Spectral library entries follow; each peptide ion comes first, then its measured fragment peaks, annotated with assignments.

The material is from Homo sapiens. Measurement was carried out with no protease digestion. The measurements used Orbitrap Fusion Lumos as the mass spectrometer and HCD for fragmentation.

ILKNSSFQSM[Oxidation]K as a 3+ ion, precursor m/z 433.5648
110.071; 10 | 120.081; 48 (imm(F)) | 127.086; 4 | 129.102; 100 (y(1)-H2O) | 130.086; 8 (y(1)-NH3) | 136.076; 14 | 147.113; 13 (y(1)) | 155.081; 4 |
171.077; 4 | 171.113; 6 | 178.220; 8 | 181.061; 4 | 199.181; 32 (a(2)) | 207.113; 5 | 208.953; 5 | 210.950; 10 |
217.082; 6 | 226.119; 9 | 227.176; 7 (b(2)) | 235.074; 4 (int. SM[Oxidation]) | 240.135; 4 | 242.186; 13 (int. LK) | 276.134; 5 (int. FQ) | 294.148; 6 (y(2)) |
317.182; 12 (y(3)-CH4SO) | 356.230; 4 (int. LKN) | 363.024; 4 | 363.132; 5 (int. QSM[Oxidation]) | 367.215; 6 | 371.640; 4 | 381.181; 32 (y(3)) | 382.455; 4 |
396.564; 4 | 399.200; 4 | 403.572; 5 | 410.704; 5 | 413.267; 5 | 427.231; 8 | 428.216; 20 | 445.241; 11 (y(4)-CH4SO) |
491.230; 11 (y(4)-H2O) | 492.213; 13 (y(4)-NH3) | 496.247; 10 | 502.297; 5 | 504.760; 16 (y(9)-CH4SO 2+) | 509.240; 16 (y(4)) | 536.757; 27 (y(9) 2+) | 554.834; 9 |
561.302; 7 (y(10)-CH4SO 2+) | 584.797; 5 | 586.836; 15 | 592.312; 13 (y(5)-CH4SO) | 593.305; 14 (y(10) 2+) | 621.270; 5 | 643.380; 11 (b(6)) | 652.328; 5 |
656.309; 21 (y(5)) | 743.342; 9 (y(6)) | 753.364; 4 | 766.369; 6 (y(7)-CH4SO) | 830.375; 10 (y(7)) | 880.417; 29 (y(8)-CH4SO) | 944.415; 29 (y(8)) | 1090.977; 4
Reliability: 0.99

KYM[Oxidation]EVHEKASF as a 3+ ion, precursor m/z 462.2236
110.071; 24 (imm(H)) | 120.081; 30 (imm(F)) | 129.102; 25 | 136.076; 9 (imm(Y)) | 166.086; 26 (y(1)) | 167.056; 7 | 207.112; 3 | 223.155; 23 |
230.081; 5 | 240.134; 5 | 247.107; 3 | 247.144; 5 | 251.150; 14 | 253.118; 11 (y(2)) | 311.106; 3 | 359.028; 100 |
359.679; 11 (y(6) 2+) | 362.182; 4 | 376.152; 4 (int. M[Oxidation]EV) | 395.571; 3 | 398.203; 3 | 409.213; 4 (y(7) 2+) | 412.722; 12 | 429.089; 78 |
435.214; 13 | 440.148; 4 (int. YM[Oxidation]E) | 440.890; 9 (prec-CH4SO 3+) | 441.218; 5 | 445.120; 13 | 445.253; 3 | 450.545; 7 | 452.251; 5 (y(4)) |
456.215; 3 | 456.549; 17 (prec-NH3 3+) | 499.259; 3 | 514.246; 3 | 515.254; 7 (y(9)-CH4SO 2+) | 517.269; 5 | 531.257; 4 (b(8) 2+) | 544.320; 8 |
547.252; 5 (y(9) 2+) | 558.270; 4 | 566.778; 3 (b(9) 2+) | 567.279; 5 | 568.245; 4 (b(4)) | 574.291; 5 | 579.856; 6 | 581.293; 11 (y(5)) |
592.774; 3 | 592.853; 3 | 596.784; 12 (y(10)-CH4SO 2+) | 601.783; 5 (b(10)-NH3 2+) | 610.294; 4 (b(10) 2+) | 610.788; 4 | 619.299; 5 | 628.784; 10 (y(10) 2+) |
644.378; 4 | 673.363; 46 | 700.340; 3 (y(6)-H2O) | 718.352; 10 (y(6)) | 786.445; 19 | 922.441; 3 | 934.419; 3 | 946.464; 3 (y(8))
Reliability: 0.99

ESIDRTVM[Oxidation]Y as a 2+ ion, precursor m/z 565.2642
110.071; 6 | 120.081; 14 | 129.102; 31 | 136.076; 39 (imm(Y)) | 165.055; 16 | 166.086; 7 | 171.077; 18 | 173.128; 9 (int. SI-CO) |
182.081; 31 (y(1)) | 187.108; 17 | 189.087; 23 (a(2)) | 199.072; 15 (b(2)-H2O) | 201.123; 9 (int. SI) | 215.139; 7 | 215.984; 7 | 217.082; 14 (b(2)) |
237.087; 7 | 243.134; 8 | 244.130; 9 | 247.108; 10 | 261.990; 11 | 265.118; 36 (y(2)-CH4SO) | 283.111; 8 | 328.672; 6 |
329.117; 52 (y(2)) | 333.665; 8 | 342.670; 8 (b(6)-H2O 2+) | 349.022; 8 | 369.200; 12 | 378.205; 14 | 383.198; 8 | 428.186; 6 (y(3)) |
501.258; 7 | 524.260; 70 | 533.265; 20 (prec-CH4SO 2+) | 555.829; 11 | 583.284; 12 (b(5)-H2O) | 601.295; 8 (b(5)) | 619.287; 12 | 666.322; 11 |
684.332; 38 (b(6)-H2O) | 702.343; 10 (b(6)) | 732.374; 8 | 736.366; 16 (y(6)-CH4SO) | 755.404; 29 | 765.396; 6 | 770.453; 6 | 773.419; 17 |
783.401; 100 (b(7)-H2O) | 800.362; 50 (y(6)) | 801.422; 32 | 802.414; 10 | 849.452; 13 (y(7)-CH4SO) | 857.458; 8 | 866.439; 10 | 870.448; 6 |
884.449; 13 (b(8)-CH4SO) | 885.456; 14 (b(8)-CH4SO isotope) | 913.446; 37 (y(7)) | 930.437; 40 (b(8)-H2O) | 942.478; 17 | 948.445; 19 (b(8)) | 1000.472; 12 (y(8)) | 1001.491; 10
Reliability: 0.99

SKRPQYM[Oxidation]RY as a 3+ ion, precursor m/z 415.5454
112.087; 6 (imm(R-NH3)) | 120.081; 43 | 129.102; 67 | 136.076; 29 (imm(Y)) | 166.086; 25 | 171.113; 6 | 186.622; 8 (b(3) 2+) | 231.113; 20 |
243.661; 12 | 254.161; 14 | 268.177; 8 | 276.666; 10 | 277.118; 11 | 285.204; 9 | 290.663; 9 (b(5)-NH3 2+) | 318.831; 6 |
334.185; 6 | 338.183; 7 (y(2)) | 339.858; 30 | 344.976; 35 | 358.198; 9 | 359.526; 11 | 361.191; 15 | 365.195; 7 |
366.711; 38 | 367.854; 24 | 372.195; 7 (b(6)-NH3 2+) | 372.235; 8 (b(3)) | 382.534; 7 | 387.716; 12 | 388.209; 8 | 388.538; 28 |
389.522; 7 | 394.212; 87 (prec-CH4SO 3+) | 401.720; 19 | 405.200; 11 (y(6)-CH4SO 2+) | 409.870; 8 (prec-NH3 3+) | 410.203; 10 (prec-NH3 3+ isotope) | 419.716; 10 | 421.220; 35 (y(3)-CH4SO) |
433.719; 11 | 436.225; 20 | 437.199; 6 (y(6) 2+) | 444.739; 12 | 454.224; 7 (b(7) 2+) | 465.767; 11 | 468.225; 7 | 474.739; 10 |
476.737; 12 | 483.251; 100 (y(7)-CH4SO 2+) | 485.220; 11 (y(3)) | 485.251; 14 | 500.253; 11 | 515.251; 51 (y(7) 2+) | 538.786; 20 | 547.299; 57 (y(8)-CH4SO 2+) |
579.298; 27 (y(8) 2+) | 584.284; 31 (y(4)-CH4SO) | 597.346; 12 (b(5)) | 648.282; 14 (y(4)) | 695.316; 14 | 712.342; 6 (y(5)-CH4SO) | 759.312; 7 (y(5)-NH3) | 809.395; 17 (y(6)-CH4SO)
Reliability: 0.99

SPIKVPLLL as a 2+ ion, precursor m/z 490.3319
114.091; 11 (y(1)-H2O) | 129.102; 5 | 132.102; 40 (y(1)) | 133.086; 11 | 147.102; 9 | 157.097; 15 (a(2)) | 178.217; 4 | 183.149; 10 (int. PI-CO) |
185.092; 9 (b(2)) | 191.127; 6 | 210.149; 5 | 211.144; 8 (int. PI) | 227.176; 4 (y(2)-H2O) | 228.159; 5 | 245.186; 34 (y(2)) | 276.728; 9 |
298.176; 9 (b(3)) | 310.728; 5 | 311.700; 23 (b(6) 2+) | 318.708; 6 | 324.228; 8 (int. PLL) | 333.271; 10 | 345.732; 4 | 354.244; 23 |
361.301; 7 | 367.271; 6 | 368.242; 8 (b(7) 2+) | 375.250; 16 | 381.268; 4 | 388.277; 4 | 389.812; 15 | 410.787; 12 |
417.844; 25 | 419.995; 4 | 424.783; 4 (b(8) 2+) | 426.271; 13 (b(4)) | 426.356; 8 | 438.308; 11 (int. PIKV) | 446.815; 11 (y(8) 2+) | 455.135; 20 |
455.324; 8 (y(4)) | 473.144; 39 | 473.324; 7 | 481.376; 6 | 507.329; 10 (b(5)-H2O) | 523.397; 7 | 525.339; 43 (b(5)) | 551.393; 8 |
593.402; 11 | 622.394; 9 (b(6)) | 636.410; 11 | 638.422; 9 | 682.484; 6 (y(6)) | 706.486; 4 | 707.481; 12 (a(7)) | 717.468; 6 (b(7)-H2O) |
734.588; 5 | 735.477; 100 (b(7)) | 738.628; 5 | 749.491; 12 | 795.570; 8 (y(7)) | 820.564; 6 (a(8)) | 830.552; 4 (b(8)-H2O) | 848.561; 39 (b(8))
Reliability: 0.99